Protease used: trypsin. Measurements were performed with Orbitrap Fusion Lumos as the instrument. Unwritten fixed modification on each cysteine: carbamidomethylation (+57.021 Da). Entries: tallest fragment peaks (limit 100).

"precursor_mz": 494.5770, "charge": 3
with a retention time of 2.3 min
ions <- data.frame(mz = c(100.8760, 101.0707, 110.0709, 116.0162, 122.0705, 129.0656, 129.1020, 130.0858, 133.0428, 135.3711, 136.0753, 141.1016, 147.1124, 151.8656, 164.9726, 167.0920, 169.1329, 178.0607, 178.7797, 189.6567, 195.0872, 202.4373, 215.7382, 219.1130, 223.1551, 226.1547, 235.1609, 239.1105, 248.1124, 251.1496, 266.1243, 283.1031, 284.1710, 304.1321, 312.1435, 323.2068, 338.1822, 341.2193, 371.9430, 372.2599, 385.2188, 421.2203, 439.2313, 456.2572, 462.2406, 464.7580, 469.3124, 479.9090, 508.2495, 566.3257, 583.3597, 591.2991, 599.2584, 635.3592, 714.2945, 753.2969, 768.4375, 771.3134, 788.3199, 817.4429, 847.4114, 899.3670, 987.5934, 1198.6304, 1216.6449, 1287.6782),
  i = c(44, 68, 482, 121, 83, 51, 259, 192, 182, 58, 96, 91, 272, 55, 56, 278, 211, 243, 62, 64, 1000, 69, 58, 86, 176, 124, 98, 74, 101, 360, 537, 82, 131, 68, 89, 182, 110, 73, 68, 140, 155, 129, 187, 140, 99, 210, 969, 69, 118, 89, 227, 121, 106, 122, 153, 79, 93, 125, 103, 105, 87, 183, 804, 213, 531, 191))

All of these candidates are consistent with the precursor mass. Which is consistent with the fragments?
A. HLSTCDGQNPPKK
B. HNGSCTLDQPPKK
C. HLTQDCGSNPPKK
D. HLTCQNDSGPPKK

The answer is HLSTCDGQNPPKK, option A.

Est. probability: 0.99
Interpreted peaks: 469.3124 -> y4, 110.0709 -> imm. H, 251.1496 -> b2, 147.1124 -> y1, 129.1020 -> y1-H2O, 583.3597 -> y5, 130.0858 -> y1-NH3, 439.2313 -> b4, 899.3670 -> b8, 323.2068 -> int. PPK, 133.0428 -> imm. C(cam), 223.1551 -> a2, 714.2945 -> b6, 372.2599 -> y3, 421.2203 -> b4-H2O, 771.3134 -> b7, 338.1822 -> b3, 599.2584 -> b5, 235.1609 -> y4++, 768.4375 -> y7, 566.3257 -> y5-NH3, 753.2969 -> b7-H2O, 101.0707 -> imm. Q
Apparently also in the isolation window: GHAPVEQQHITHK (3+), giving 195.0872 -> b2, 266.1243 -> b3, 284.1710 -> y2, 385.2188 -> y3, 635.3592 -> y5, 847.4114 -> b8, 1216.6449 -> y10, 1287.6782 -> y11